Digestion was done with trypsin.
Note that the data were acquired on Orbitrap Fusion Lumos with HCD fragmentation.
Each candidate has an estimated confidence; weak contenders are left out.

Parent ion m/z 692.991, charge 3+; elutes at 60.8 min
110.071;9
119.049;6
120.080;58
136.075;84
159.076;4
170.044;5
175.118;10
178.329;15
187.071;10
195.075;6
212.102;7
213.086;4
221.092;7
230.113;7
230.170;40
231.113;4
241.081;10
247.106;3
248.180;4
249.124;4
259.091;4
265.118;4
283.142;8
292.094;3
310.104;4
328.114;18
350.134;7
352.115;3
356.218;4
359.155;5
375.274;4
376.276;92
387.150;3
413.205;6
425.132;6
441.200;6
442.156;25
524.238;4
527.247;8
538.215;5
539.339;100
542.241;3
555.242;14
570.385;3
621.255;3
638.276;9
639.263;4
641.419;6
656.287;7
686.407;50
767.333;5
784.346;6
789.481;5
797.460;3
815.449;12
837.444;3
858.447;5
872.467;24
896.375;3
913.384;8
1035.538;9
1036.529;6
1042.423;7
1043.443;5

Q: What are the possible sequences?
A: NPDDITQEEYGEFYK(tmt)
Match confidence: firm
Could also be: none close

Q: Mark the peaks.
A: immonium F at 120.080, immonium Y at 136.075, internal GE-CO at 159.076, internal GE at 187.071, b2-NH3 at 195.075, b2 at 212.102, internal PD at 213.086, internal YG at 221.092, internal TQ at 230.113, whole tag at 230.170, internal EE-H2O at 241.081, internal EE at 259.091, b3-NH3 at 310.104, internal PDD at 328.114, internal EYG at 350.134, internal TQE at 359.155, y1 at 376.276, internal QEE at 387.150, b4-NH3 at 425.132, internal PDDI at 441.200, b4 at 442.156, a5 at 527.247, b5-NH3 at 538.215, y2 at 539.339, internal PDDIT at 542.241, b5 at 555.242, b6-H2O at 638.276, b6-NH3 at 639.263, b6 at 656.287, y3 at 686.407, b7 at 784.346, y4 at 815.449, y5 at 872.467, b8 at 913.384, y6 at 1035.538, b9 at 1042.423

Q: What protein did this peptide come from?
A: Heat shock protein HSP 90-beta (HSP90AB1, P08238), residues 292 to 306.

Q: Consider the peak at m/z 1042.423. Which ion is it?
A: The peak at m/z 1042.423 belongs to b9, i.e. the first 9 residues (NPDDITQEE), charge 1+.

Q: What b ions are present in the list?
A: b2, b4, b5, b6, b7, b8 and b9.